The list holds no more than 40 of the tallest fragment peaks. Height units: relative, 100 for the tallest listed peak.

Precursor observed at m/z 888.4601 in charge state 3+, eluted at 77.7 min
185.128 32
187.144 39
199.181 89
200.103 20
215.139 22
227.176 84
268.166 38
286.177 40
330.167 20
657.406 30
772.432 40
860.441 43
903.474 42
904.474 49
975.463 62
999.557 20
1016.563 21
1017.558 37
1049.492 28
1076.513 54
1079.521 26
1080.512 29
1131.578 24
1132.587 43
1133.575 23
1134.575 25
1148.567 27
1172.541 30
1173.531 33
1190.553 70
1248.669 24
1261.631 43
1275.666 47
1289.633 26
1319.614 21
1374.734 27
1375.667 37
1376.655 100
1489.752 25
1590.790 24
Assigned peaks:
a2 199.181
b2 227.176
y8 860.441
y9 975.463
b9 999.557
y10 1076.513
y11-H2O 1172.541
y11-NH3 1173.531
y11 1190.553
b11 1275.666
y12 1289.633
b12 1374.734
Likeliest peptide: ILLDDGKLMFEVVNTN[Deamidated]GEDEVLAK
Conf.: good
Molecular formula: C117H191N27O41S; Theoretical neutral mass: 2662.3412 Da; Share of listed intensity explained: 39%; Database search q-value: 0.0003; Precursor neutral mass: 2662.358 Da

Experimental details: The material is from Maribacter sp. MAR_2009_72. The sample: strain: MAR_2009_72 (DSM 29384); material: cells; medium: HaHa_100V with 0.3 g/L casamino acids; treatment: galactose; dose: 2 g/L; time: harvest at OD600 0.25. Proteolysis: trypsin. Fragment spectra were generated by HCD and measured on Q Exactive HF.